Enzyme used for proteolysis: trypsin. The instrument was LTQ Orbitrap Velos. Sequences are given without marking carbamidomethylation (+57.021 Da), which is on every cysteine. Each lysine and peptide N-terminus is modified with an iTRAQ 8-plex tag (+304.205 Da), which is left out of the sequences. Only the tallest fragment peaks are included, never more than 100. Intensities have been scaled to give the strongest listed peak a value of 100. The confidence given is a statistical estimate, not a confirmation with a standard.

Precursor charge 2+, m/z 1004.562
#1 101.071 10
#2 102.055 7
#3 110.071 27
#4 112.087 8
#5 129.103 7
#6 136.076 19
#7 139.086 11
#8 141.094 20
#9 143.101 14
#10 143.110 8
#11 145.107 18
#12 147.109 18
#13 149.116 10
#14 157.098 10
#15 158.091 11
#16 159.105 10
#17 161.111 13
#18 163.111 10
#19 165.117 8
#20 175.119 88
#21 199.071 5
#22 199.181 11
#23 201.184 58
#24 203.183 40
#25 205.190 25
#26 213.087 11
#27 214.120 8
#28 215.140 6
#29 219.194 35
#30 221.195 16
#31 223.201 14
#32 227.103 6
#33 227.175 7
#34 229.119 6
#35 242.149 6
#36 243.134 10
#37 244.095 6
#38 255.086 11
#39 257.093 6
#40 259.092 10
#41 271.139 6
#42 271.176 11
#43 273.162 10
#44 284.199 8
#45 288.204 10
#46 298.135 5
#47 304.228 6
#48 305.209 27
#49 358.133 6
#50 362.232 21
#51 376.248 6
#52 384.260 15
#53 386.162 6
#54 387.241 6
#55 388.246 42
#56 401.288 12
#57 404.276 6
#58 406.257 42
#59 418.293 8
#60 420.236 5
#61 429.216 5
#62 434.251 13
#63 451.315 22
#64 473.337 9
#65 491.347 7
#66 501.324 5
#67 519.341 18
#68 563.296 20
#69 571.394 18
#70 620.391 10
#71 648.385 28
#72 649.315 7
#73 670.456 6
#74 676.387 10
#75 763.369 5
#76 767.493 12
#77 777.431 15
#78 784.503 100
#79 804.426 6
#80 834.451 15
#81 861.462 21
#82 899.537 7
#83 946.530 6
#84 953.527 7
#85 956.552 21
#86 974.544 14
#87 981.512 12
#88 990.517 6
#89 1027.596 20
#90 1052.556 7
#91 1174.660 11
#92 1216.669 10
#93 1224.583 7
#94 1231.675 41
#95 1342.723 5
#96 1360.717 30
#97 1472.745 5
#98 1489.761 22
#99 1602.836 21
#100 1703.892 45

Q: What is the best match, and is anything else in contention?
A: TLEEGFAGDNVGILLR
Probability: 0.99

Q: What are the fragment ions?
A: 175.119 -> y1, 288.204 -> y2, 401.288 -> y3, 571.394 -> y5, 670.456 -> y6, 784.503 -> y7, 899.537 -> y8, 956.552 -> y9, 1027.596 -> y10, 1174.660 -> y11, 1231.675 -> y12, 1360.717 -> y13, 1489.761 -> y14, 1602.836 -> y15, 406.257 -> b1, 519.341 -> b2, 648.385 -> b3, 777.431 -> b4, 834.451 -> b5, 981.512 -> b6, 1052.556 -> b7, 1224.583 -> b9, 158.091 -> y1-NH3, 271.176 -> y2-NH3, 384.260 -> y3-NH3, 1342.723 -> y13-H2O, 1472.745 -> y14-NH3, 501.324 -> b2-H2O, 1703.892 -> b14-NH3, 491.347 -> a2, 620.391 -> a3, 953.527 -> a6, 129.103 -> VG-CO internal, 157.098 -> VG internal, 199.181 -> IL-CO internal, 214.120 -> NV internal, 215.140 -> LE-CO internal, 227.175 -> IL internal, 243.134 -> LE internal, 244.095 -> AGD internal, 259.092 -> EE internal, 271.139 -> NVG internal, 284.199 -> GIL internal, 358.133 -> AGDN internal, 102.055 -> Imm-E, 112.087 -> Imm-R-NH3

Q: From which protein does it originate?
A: Elongation factor Tu, chloroplastic (tufA, A0T0K6), residues 275 to 290.

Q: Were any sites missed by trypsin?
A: No missed sites.